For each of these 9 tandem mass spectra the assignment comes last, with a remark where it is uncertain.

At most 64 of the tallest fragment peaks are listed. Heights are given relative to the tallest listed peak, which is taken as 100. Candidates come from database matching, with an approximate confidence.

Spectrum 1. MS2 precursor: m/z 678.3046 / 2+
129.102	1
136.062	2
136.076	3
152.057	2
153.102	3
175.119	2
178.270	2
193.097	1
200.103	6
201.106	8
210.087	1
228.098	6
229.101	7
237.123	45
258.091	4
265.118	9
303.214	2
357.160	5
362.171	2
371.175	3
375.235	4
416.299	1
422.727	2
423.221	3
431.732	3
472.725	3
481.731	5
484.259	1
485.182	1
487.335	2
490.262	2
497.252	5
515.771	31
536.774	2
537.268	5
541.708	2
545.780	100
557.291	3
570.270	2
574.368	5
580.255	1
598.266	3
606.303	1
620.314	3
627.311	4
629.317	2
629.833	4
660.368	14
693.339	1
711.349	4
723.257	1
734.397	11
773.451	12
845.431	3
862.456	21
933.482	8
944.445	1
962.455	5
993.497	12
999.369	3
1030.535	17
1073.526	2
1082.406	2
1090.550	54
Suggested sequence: GST(ph)PC(cam)LIGDSIR
ID confidence: 95%
Chemical formula: C52H91N16O22PS
Explained intensity: 23%
Order taken from the database: G1-T3, I7-G8, S10-I11
Fragment ions: [(175.119, "y(1)"), (375.235, "y(3)"), (490.262, "y(4)"), (660.368, "y(6)"), (773.451, "y(7)"), (933.482, "y(8)"), (1030.535, "y(9)"), (515.771, "y(9)++"), (557.291, "y(10)-H3PO4++"), (228.098, "b(3)-H3PO4"), (485.182, "b(5)-H3PO4"), (598.266, "b(6)-H3PO4"), (711.349, "b(7)-H3PO4"), (629.317, "precursor-H3PO4++"), (371.175, "internal PC(cam)L"), (484.259, "internal PC(cam)LI")]

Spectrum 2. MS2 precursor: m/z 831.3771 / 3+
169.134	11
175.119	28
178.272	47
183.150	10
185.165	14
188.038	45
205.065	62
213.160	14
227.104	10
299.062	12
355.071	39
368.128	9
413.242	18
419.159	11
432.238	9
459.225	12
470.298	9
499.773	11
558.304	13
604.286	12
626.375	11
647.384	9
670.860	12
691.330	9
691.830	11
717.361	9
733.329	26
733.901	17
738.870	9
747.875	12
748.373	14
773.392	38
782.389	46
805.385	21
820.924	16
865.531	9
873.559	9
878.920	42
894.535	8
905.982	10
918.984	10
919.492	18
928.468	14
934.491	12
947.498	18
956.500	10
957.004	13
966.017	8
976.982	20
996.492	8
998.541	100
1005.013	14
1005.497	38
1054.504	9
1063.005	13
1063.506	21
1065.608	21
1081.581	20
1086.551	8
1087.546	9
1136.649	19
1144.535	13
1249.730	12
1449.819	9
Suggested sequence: GM(ox)YDGPVFDLTTT(ph)PKGGTPAGSAR
ID confidence: 85%
Alternatives: GM(ox)YDGPVFDLT(ph)TTPKGGTPAGSAR 5%
The fragments leave the site open.
Chemical formula: C104H163N28O39PS
Explained intensity: 48%
Order taken from the database: G1-M2, P6-V7, T11-T13, P14-K15, G16-T18, P19-A23
Fragment ions for the first candidate: [(175.119, "y(1)"), (558.304, "y(6)"), (773.392, "y(9)"), (998.541, "y(11)"), (499.773, "y(11)++"), (691.330, "y(14)++"), (747.875, "y(15)++"), (805.385, "y(16)++"), (878.920, "y(17)++"), (976.982, "y(19)++"), (1005.497, "y(20)++"), (1063.005, "y(21)++"), (1144.535, "y(22)++"), (205.065, "b(2)"), (368.128, "b(3)"), (1081.581, "y(12)-H3PO4"), (738.870, "y(15)-H2O++"), (956.500, "y(20)-H3PO4++"), (996.492, "y(20)-H2O++"), (419.159, "b(4)-CH4SO"), (459.225, "internal PVFD"), (691.830, "y(14)++ iso1"), (748.373, "y(15)++ iso1"), (957.004, "y(20)-H3PO4++ iso1"), (1063.506, "y(21)++ iso1")]

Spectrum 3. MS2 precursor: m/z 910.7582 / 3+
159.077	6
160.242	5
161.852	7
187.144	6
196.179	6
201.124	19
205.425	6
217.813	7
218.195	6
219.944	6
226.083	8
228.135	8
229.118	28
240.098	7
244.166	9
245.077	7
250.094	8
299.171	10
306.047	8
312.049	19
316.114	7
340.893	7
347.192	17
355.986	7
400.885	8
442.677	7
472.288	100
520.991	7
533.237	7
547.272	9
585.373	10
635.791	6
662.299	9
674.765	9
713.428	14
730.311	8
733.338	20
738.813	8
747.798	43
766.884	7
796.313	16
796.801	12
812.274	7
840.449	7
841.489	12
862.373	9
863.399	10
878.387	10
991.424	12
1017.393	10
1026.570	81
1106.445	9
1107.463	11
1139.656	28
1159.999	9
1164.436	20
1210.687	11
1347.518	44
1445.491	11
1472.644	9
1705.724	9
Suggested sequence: unknown

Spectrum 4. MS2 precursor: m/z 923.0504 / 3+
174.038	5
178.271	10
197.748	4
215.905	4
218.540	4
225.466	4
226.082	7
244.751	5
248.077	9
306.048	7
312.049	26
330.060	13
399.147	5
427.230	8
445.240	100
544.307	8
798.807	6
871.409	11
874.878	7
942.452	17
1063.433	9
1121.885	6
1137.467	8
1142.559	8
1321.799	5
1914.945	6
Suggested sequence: unassigned

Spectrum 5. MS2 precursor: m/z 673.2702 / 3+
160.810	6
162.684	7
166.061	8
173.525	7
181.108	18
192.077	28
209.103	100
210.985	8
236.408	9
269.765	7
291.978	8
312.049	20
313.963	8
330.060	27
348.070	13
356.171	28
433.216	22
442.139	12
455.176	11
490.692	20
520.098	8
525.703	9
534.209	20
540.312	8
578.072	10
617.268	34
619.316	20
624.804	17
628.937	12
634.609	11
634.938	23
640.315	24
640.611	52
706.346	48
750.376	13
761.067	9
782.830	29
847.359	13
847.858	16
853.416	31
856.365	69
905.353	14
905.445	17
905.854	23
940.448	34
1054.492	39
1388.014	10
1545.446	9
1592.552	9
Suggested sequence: unidentified

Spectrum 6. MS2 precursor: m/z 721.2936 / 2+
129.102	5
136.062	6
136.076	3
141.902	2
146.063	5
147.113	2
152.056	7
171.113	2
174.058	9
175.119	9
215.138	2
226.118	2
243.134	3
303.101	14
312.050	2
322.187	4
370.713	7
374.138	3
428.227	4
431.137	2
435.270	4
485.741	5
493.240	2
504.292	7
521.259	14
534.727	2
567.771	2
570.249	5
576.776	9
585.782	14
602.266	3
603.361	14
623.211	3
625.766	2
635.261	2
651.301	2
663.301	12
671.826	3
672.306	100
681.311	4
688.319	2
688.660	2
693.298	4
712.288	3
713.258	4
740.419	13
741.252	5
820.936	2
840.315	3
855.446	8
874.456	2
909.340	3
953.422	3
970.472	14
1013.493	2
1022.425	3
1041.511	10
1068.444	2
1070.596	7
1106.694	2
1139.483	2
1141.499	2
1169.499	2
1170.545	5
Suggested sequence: (ac)-MEADDHVS(ph)LFR
ID confidence: 99%
Chemical formula: C58H89N16O23PS
Explained intensity: 76%
Order taken from the database: D5-H6
Fragment ions: [(175.119, "y(1)"), (322.187, "y(2)"), (435.270, "y(3)"), (602.266, "y(4)"), (953.422, "y(7)"), (1068.444, "y(8)"), (534.727, "y(8)++"), (1139.483, "y(9)"), (570.249, "y(9)++"), (174.058, "b(1)"), (303.101, "b(2)"), (374.138, "b(3)"), (741.252, "b(6)"), (840.315, "b(7)"), (504.292, "y(4)-H3PO4"), (603.361, "y(5)-H3PO4"), (740.419, "y(6)-H3PO4"), (370.713, "y(6)-H3PO4++"), (855.446, "y(7)-H3PO4"), (428.227, "y(7)-H3PO4++"), (970.472, "y(8)-H3PO4"), (485.741, "y(8)-H3PO4++"), (1041.511, "y(9)-H3PO4"), (521.259, "y(9)-H3PO4++"), (1170.545, "y(10)-H3PO4"), (585.782, "y(10)-H3PO4++"), (625.766, "y(10)-H2O++"), (909.340, "b(8)-H3PO4"), (1022.425, "b(9)-H3PO4"), (1169.499, "b(10)-H3PO4"), (146.063, "a(1)"), (713.258, "a(6)"), (672.306, "precursor-H3PO4++"), (712.288, "precursor-H2O++"), (431.137, "internal EADD")]

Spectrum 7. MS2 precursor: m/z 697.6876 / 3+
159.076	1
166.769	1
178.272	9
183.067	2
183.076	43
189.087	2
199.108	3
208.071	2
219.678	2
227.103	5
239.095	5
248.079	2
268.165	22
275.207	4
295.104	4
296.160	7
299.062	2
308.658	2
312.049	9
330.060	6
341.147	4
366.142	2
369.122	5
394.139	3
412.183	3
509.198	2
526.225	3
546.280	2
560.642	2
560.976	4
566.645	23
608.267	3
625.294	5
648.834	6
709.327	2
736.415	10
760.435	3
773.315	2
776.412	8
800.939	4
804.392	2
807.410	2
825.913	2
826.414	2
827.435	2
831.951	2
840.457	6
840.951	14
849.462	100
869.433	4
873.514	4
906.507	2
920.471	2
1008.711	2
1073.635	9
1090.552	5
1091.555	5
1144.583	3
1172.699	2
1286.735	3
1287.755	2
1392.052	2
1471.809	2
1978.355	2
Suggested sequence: (ac)-S(ph)AIPENANVTVLNKNEKK
ID confidence: 99%
Chemical formula: C86H148N25O33P
Explained intensity: 64%
Order taken from the database: S1-I3, N6-A7, T10-V11, N13-E16
Fragment ions: [(275.207, "y(2)"), (760.435, "y(6)"), (873.514, "y(7)"), (1073.635, "y(9)"), (1172.699, "y(10)"), (1286.735, "y(11)"), (1471.809, "y(13)"), (736.415, "y(13)++"), (800.939, "y(14)++"), (849.462, "y(15)++"), (566.645, "y(15)+++"), (394.139, "b(3)"), (840.457, "y(15)-H2O++"), (840.951, "y(15)-NH3++"), (183.076, "b(2)-H3PO4"), (296.160, "b(3)-H3PO4"), (366.142, "a(3)"), (199.108, "internal PE-CO"), (227.103, "internal PE"), (341.147, "internal PEN"), (412.183, "internal PENA"), (526.225, "internal PENAN"), (625.294, "internal PENANV"), (1287.755, "y(11) iso1")]

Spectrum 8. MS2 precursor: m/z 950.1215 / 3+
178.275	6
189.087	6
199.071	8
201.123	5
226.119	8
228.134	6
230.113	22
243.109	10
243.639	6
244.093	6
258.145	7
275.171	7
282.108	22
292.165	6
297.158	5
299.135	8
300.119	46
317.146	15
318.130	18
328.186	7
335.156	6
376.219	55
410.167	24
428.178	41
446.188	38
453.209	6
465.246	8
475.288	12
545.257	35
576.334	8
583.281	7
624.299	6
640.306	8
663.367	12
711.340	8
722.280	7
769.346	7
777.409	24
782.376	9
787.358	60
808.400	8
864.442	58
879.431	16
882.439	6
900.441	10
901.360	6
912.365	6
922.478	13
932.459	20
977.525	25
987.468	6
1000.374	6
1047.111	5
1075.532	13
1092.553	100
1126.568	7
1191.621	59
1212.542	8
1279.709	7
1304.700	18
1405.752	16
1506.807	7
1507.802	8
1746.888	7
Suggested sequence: (ac)-SSTQVGNALSS(ph)STTTLVDLSNSTVTQK
ID confidence: 35%
Alternatives: (ac)-SSTQVGNALSSS(ph)TTTLVDLSNSTVTQK 35%; (ac)-SSTQVGNALS(ph)SSTTTLVDLSNSTVTQK 20%; (ac)-SSTQVGNALSSST(ph)TTLVDLSNSTVTQK 5%
The fragments leave the site open.
Fragment ions for the first candidate: [(275.171, "y(2)"), (376.219, "y(3)"), (475.288, "y(4)"), (576.334, "y(5)"), (663.367, "y(6)"), (777.409, "y(7)"), (864.442, "y(8)"), (977.525, "y(9)"), (1092.553, "y(10)"), (1191.621, "y(11)"), (1304.700, "y(12)"), (1405.752, "y(13)"), (1506.807, "y(14)"), (318.130, "b(3)"), (446.188, "b(4)"), (545.257, "b(5)"), (787.358, "b(8)"), (900.441, "b(9)"), (987.468, "b(10)"), (258.145, "y(2)-NH3"), (1075.532, "y(10)-NH3"), (199.071, "b(2)-H2O"), (300.119, "b(3)-H2O"), (428.178, "b(4)-H2O"), (769.346, "b(8)-H2O"), (882.439, "b(9)-H2O"), (189.087, "a(2)"), (201.123, "internal LS"), (228.134, "internal QV"), (230.113, "internal TQ"), (243.109, "internal GNA"), (299.135, "internal STQ-H2O"), (317.146, "internal STQ"), (328.186, "internal LVD"), (1507.802, "y(14) iso1")]

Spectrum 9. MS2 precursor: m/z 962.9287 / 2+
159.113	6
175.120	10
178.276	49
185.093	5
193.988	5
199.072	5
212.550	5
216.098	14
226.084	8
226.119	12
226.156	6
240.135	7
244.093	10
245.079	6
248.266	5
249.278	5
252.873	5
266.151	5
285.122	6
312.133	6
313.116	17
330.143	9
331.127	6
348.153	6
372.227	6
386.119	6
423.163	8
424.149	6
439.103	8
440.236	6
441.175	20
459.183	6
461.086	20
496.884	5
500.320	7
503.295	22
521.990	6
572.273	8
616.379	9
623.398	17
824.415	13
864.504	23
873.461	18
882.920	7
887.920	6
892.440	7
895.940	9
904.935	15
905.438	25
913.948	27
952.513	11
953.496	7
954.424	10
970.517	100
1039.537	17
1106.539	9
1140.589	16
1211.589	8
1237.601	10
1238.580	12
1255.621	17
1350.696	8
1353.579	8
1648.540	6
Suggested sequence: ENSQLDTS(ph)PPC(cam)LGGNKK
ID confidence: 98%
Chemical formula: C75H126N23O32PS
Explained intensity: 48%
Order taken from the database: E1-N2, T7-S8, P10-C11, G13-K17
Fragment ions: [(503.295, "y(5)"), (616.379, "y(6)"), (873.461, "y(8)"), (970.517, "y(9)"), (1238.580, "y(11)"), (1353.579, "y(12)"), (244.093, "b(2)"), (331.127, "b(3)"), (459.183, "b(4)"), (572.273, "b(5)"), (372.227, "y(3)-NH3"), (953.496, "y(9)-NH3"), (1039.537, "y(10)-H3PO4"), (1140.589, "y(11)-H3PO4"), (1255.621, "y(12)-H3PO4"), (226.084, "b(2)-H2O"), (313.116, "b(3)-H2O"), (441.175, "b(4)-H2O"), (216.098, "a(2)"), (913.948, "precursor-H3PO4++"), (954.424, "precursor-NH3++"), (312.133, "internal NSQ-H2O"), (330.143, "internal NSQ")]

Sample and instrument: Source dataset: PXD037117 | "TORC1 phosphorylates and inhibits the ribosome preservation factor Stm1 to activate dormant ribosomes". The study's record names Saccharomyces cerevisiae and Homo sapiens. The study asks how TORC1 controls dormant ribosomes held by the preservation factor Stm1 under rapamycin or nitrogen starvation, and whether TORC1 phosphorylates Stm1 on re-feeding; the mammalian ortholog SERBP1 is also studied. Spectra from Orbitrap Fusion Lumos.